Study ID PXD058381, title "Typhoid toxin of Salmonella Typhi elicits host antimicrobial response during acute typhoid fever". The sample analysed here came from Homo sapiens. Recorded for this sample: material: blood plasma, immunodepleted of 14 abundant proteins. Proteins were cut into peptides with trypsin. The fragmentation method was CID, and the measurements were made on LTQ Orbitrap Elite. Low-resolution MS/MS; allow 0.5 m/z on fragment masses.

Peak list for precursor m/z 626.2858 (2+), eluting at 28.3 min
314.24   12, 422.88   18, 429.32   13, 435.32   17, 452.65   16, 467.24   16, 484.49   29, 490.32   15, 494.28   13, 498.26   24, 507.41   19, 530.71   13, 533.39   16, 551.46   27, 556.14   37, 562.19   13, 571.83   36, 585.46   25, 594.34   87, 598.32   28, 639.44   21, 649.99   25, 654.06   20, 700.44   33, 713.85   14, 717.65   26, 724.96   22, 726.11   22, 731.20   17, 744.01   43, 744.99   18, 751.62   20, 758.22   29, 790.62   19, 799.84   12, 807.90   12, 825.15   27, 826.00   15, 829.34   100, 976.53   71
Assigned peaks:
* 435.32 = y3 +YPR
* 598.32 = y4 +Y
* 758.22 = y5 +C[Carbamidomethyl]
* 829.34 = y6 +A
* 976.53 = y7 +F
* 494.28 = b4
* 654.06 = b5 +C[Carbamidomethyl]
Rank 1: M[Oxidation]KFAC[Carbamidomethyl]YYPR - 99%
Modifications: oxidation on M1 and carbamidomethylation on C5
Formula: C57H82N14O14S2
Explained intensity: 27%
Backbone bonds with an ion: 5 of 8
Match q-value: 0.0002